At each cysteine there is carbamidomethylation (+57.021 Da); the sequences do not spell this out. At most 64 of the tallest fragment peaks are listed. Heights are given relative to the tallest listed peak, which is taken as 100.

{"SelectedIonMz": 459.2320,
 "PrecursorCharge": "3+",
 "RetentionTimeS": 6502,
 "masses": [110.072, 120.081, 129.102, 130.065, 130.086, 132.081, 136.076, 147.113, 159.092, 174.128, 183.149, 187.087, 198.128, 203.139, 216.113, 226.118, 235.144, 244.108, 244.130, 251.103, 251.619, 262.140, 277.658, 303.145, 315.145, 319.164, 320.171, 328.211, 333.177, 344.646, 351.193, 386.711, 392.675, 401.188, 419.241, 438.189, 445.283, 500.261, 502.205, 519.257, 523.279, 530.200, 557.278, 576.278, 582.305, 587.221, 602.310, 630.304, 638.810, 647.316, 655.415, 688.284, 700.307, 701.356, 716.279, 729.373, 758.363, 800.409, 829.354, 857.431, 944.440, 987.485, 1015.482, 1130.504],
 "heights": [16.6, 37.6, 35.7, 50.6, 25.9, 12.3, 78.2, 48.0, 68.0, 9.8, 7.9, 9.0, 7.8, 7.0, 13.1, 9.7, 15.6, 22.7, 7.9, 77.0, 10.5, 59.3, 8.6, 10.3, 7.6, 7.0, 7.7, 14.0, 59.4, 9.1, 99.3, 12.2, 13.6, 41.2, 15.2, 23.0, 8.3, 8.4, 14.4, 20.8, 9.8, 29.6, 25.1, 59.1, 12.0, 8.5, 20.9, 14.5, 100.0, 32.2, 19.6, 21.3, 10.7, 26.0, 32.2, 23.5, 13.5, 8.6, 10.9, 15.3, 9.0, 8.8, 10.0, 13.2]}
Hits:
1) VYRYFAGWADK - firm
Modified residues: none
Chemical formula: C67H90N16O16
Mass error: +1.5 ppm
Intensity explained: 53%
Cleavages seen: 10 of 10
Protein match: Aldehyde dehydrogenase X, mitochondrial (ALDH1B1, P30837)
Protein positions: 145-155
Ion assignments:
y_1 147.113
y_2 262.140
y_3 333.177
y_4 519.257
y_5 576.278
y_6 647.316
y_9^2 557.278
y_10^2 638.810
b_3 419.241
b_4 582.305
b_5 729.373
b_6 800.409
b_7 857.431
y_1-H2O 129.102
y_1-NH3 130.086
y_2-H2O 244.130
y_4-NH3^2 251.619
a_2 235.144
internal GW-CO 216.113
internal GW 244.108
internal AGW 315.145
internal YR 320.171
internal YRYF 630.304
imm. F 120.081
imm. Y 136.076
imm. W 159.092

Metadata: Taxonomy: Homo sapiens. The sample: method: Q Exactive, LC-MS/MS. The digesting enzyme was trypsin. Note that fragmentation was by HCD.